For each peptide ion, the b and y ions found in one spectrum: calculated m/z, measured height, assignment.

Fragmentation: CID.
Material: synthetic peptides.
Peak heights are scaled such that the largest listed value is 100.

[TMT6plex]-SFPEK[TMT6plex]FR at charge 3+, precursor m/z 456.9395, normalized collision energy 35
(175.12 : 24) "y1"
(317.20 : 11) "b1"
(322.19 : 5) "y2"
(340.23 : 100) "y3++"
(404.75 : 3) "y4++"
(464.27 : 33) "b2"
(524.32 : 91) "b5++"
(526.81 : 13) "y6++"
(561.32 : 2) "b3"
(597.85 : 91) "b6++"
(679.45 : 1) "y3"
(690.37 : 37) "b4"
(905.54 : 2) "y5"

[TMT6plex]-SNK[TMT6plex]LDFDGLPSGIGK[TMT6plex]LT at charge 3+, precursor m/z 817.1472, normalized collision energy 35
(380.76 : 1) "y5++"
(394.76 : 2) "b3++"
(451.30 : 3) "b4++"
(501.31 : 12) "y8++"
(508.81 : 48) "b5++"
(582.34 : 2) "b6++"
(590.41 : 4) "y3"
(639.86 : 61) "b7++"
(647.43 : 13) "y4"
(668.37 : 32) "b8++"
(724.91 : 100) "b9++"
(760.51 : 6) "y5"
(773.44 : 4) "b10++"
(788.50 : 2) "b3"
(845.46 : 4) "b12++"
(902.01 : 10) "b13++"
(904.57 : 7) "y7"
(930.52 : 2) "b14++"
(1001.62 : 67) "y8"
(1016.61 : 3) "b5"
(1114.70 : 1) "y9"
(1171.72 : 25) "y10"
(1278.71 : 3) "b7"
(1286.75 : 1) "y11"
(1335.73 : 2) "b8"
(1433.82 : 10) "y12"
(1448.81 : 10) "b9"

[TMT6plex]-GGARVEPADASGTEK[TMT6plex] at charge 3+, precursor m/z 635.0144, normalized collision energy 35
(286.18 : 5) "b4++"
(335.71 : 2) "b5++"
(376.28 : 9) "y1"
(400.23 : 32) "b6++"
(415.25 : 2) "b3"
(448.76 : 1) "b7++"
(484.28 : 4) "b8++"
(505.32 : 11) "y2"
(541.79 : 100) "b9++"
(552.79 : 2) "y9++"
(571.35 : 1) "b4"
(577.31 : 8) "b10++"
(606.37 : 6) "y3"
(617.31 : 1) "y10++"
(620.83 : 9) "b11++"
(649.34 : 4) "b12++"
(663.39 : 11) "y4"
(699.86 : 4) "b13++"
(750.42 : 11) "y5"
(764.38 : 10) "b14++"
(799.46 : 3) "b6"
(821.46 : 51) "y6"
(936.48 : 3) "y7"
(1082.58 : 4) "b9"
(1104.57 : 11) "y9"

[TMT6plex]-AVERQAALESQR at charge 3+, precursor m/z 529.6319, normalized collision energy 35
(175.12 : 16) "y1"
(301.21 : 24) "b1"
(303.18 : 4) "y2"
(343.21 : 61) "b4++"
(352.19 : 3) "y6++"
(390.21 : 72) "y3"
(400.28 : 39) "b2"
(407.24 : 15) "b5++"
(442.76 : 19) "b6++"
(478.28 : 19) "b7++"
(519.25 : 21) "y4"
(529.32 : 12) "b3"
(534.82 : 22) "b8++"
(594.31 : 4) "y10++"
(599.34 : 100) "b9++"
(632.34 : 39) "y5"
(642.86 : 28) "b10++"
(643.84 : 37) "y11++"
(685.42 : 10) "b4"
(703.37 : 39) "y6"
(706.89 : 85) "b11++"
(774.41 : 28) "y7"
(884.52 : 6) "b6"
(902.47 : 25) "y8"
(955.55 : 4) "b7"
(1068.64 : 1) "b8"

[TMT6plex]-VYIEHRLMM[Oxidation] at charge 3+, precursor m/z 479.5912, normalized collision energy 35
(166.05 : 10) "y1"
(297.09 : 6) "y2"
(329.24 : 4) "b1"
(352.17 : 31) "y5++"
(410.18 : 4) "y3"
(416.69 : 4) "y6++"
(436.25 : 16) "b5++"
(473.24 : 34) "y7++"
(492.30 : 27) "b2"
(514.30 : 28) "b6++"
(566.28 : 17) "y4"
(570.84 : 22) "b7++"
(605.39 : 26) "b3"
(636.36 : 100) "b8++"
(703.34 : 24) "y5"
(734.43 : 26) "b4"
(832.38 : 7) "y6"